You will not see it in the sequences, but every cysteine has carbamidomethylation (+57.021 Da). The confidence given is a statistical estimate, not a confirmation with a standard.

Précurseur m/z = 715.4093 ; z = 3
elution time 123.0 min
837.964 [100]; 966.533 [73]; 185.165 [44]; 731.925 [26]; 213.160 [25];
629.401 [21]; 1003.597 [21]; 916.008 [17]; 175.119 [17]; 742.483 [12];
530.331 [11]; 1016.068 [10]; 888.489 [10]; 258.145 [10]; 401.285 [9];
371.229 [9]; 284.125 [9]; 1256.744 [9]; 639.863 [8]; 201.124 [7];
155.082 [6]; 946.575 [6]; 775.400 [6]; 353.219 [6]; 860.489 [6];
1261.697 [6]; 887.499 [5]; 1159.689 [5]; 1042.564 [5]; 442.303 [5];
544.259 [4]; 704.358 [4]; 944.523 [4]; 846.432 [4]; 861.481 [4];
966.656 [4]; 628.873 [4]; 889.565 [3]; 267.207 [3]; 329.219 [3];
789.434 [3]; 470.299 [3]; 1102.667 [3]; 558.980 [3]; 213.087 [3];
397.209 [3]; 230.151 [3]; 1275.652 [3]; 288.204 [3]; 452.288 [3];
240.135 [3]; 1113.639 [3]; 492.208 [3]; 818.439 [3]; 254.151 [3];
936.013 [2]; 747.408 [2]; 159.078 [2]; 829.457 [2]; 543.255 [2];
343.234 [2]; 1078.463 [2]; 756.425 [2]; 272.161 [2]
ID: IVTGVPDAIPGVGGFIVELLR plus a sodium ion in place of a proton (+21.982 Da), site not determined
Confidence: 0.90
From protein: Cytochrome b6 (petB, Q00471); Protein positions: 150-170; Organism: Chlamydomonas reinhardtii; Observed mass: 2143.206 Da
Matched peaks:
  155.082 int PG
  159.078 int TG
  175.119 y1
  185.165 a2
  201.124 int VT
  213.160 b2
  240.135 int VTG-H2O
  254.151 int GVP
  258.145 int VTG
  288.204 y2
  343.234 a4
  353.219 b4-H2O
  371.229 b4
  401.285 y3
  442.303 a5
  452.288 b5-H2O
  470.299 b5
  530.331 y4
  628.873 y12²⁺
  629.401 y5
  704.358 b7
  742.483 y6
  775.400 b8
  789.434 y15²⁺
  829.457 y16-NH3²⁺
  837.964 y16²⁺
  860.489 a9
  887.499 y17²⁺
  888.489 b9
  916.008 y18²⁺
  946.575 y8
  966.533 y19²⁺
  1003.597 y9
  1016.068 y20²⁺
  1042.564 b11
  1102.667 y10
  1159.689 y11
  1256.744 y12

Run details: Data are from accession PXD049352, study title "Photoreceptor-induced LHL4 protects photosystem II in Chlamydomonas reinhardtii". The origin of the sample is Chlamydomonas reinhardtii. Protease used: trypsin. MS/MS acquired on Orbitrap Exploris 480.